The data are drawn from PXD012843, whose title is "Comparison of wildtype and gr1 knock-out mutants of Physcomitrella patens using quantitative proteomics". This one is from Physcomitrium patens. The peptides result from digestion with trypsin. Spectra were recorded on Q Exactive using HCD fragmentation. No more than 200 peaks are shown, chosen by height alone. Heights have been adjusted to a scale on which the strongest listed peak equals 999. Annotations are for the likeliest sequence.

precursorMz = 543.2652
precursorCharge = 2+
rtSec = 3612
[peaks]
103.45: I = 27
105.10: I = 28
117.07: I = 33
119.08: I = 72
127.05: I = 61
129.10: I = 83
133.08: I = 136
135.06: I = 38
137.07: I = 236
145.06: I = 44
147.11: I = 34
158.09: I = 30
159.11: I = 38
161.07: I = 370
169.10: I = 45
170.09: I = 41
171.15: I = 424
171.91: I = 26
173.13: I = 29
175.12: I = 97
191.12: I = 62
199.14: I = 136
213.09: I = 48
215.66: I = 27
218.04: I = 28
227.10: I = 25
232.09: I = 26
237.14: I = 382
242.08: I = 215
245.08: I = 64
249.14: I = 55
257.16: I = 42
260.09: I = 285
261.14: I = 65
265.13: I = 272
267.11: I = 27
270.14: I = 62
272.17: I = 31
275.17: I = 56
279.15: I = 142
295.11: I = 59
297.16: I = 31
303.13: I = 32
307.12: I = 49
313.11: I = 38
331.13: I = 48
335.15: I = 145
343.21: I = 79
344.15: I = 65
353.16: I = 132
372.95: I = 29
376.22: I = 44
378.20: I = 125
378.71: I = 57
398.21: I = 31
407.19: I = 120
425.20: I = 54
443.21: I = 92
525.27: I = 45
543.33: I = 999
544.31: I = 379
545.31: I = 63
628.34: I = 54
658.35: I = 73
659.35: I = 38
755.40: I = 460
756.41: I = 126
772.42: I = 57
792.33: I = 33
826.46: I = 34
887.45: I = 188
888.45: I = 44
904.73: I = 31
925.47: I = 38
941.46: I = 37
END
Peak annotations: 175.12 (y1 +R), 272.17 (y2 +P), 343.21 (y3 +A), 658.35 (y6 +DSI), 755.40 (y7 +P), 378.20 (y7++), 941.46 (y9 +DA), 145.06 (b2 +GS), 260.09 (b3 +D), 331.13 (b4 +A), 158.09 (y1-NH3), 127.05 (b2-H2O), 242.08 (b3-H2O), 313.11 (b4-H2O), 117.07 (a2), 232.09 (a3), 303.13 (a4), 378.71 (y7++ isotope), 756.41 (y7 isotope)
Putative peptide: GSDAPDSIAPR, 0.99
Modified residues: none; Protein's organism: Physcomitrium patens; Measured neutral mass: 1084.516 Da; Residues the ladder does not order: G1-S2, D6-I8
Probably mixed in: VVDEVPATAGK/2 at m/z 543.29, with 147.11 (y1), 199.14 (b2), 275.17 (y3), 376.22 (y4), 544.31 (y6), 772.42 (y8), 887.45 (y9)